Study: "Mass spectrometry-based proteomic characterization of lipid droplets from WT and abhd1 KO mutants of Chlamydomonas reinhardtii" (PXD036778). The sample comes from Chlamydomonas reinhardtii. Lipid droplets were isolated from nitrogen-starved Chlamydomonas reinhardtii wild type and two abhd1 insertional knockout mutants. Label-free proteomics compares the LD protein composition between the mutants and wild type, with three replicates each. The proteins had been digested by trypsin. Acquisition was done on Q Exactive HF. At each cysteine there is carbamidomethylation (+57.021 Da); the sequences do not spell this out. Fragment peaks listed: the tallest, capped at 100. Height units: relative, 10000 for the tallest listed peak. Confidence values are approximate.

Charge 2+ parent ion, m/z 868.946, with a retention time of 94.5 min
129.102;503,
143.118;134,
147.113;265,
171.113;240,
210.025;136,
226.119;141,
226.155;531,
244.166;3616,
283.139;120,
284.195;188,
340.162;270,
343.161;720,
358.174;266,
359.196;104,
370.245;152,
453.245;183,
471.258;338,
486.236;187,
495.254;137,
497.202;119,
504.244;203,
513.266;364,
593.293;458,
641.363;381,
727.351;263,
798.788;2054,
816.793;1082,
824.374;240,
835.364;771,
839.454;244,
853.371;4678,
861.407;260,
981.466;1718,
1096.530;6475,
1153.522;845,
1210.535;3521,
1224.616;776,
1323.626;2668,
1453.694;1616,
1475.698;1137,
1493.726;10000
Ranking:
- GLLGGDKPTGTFSFDPK | 0.99
Modifications: none; Chemical formula: C79H121N19O25; Calculated monoisotopic mass: 1735.8781 Da; Share of listed intensity explained: 61%; Cleavages seen: 9 of 16; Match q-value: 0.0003; From protein: Uncharacterized protein (CHLRE_05g241950v5, A8I528); Measured neutral mass: 1735.877 Da; Order not shown by the fragments: G1-L2, G4-D6, P8-T9, G10-F12, S13-F14
Ions assigned: 129.102 [y1-H2O]; 143.118 [a2]; 147.113 [y1]; 171.113 [b2]; 226.155 [y2-H2O]; 244.166 [y2]; 284.195 [b3]; 343.161 [LGGD internal]; 358.174 [GGDK internal]; 359.196 [y3]; 495.254 [b6-H2O]; 497.202 [FSFD internal]; 504.244 [PTGTF internal]; 513.266 [b6]; 593.293 [y5]; 641.363 [b7]; 727.351 [y14 2+]; 824.374 [y7-NH3]; 839.454 [b9]; 981.466 [y9-H2O]; 1096.530 [y10]; 1224.616 [y11]; 1453.694 [y14]; 1493.726 [b15]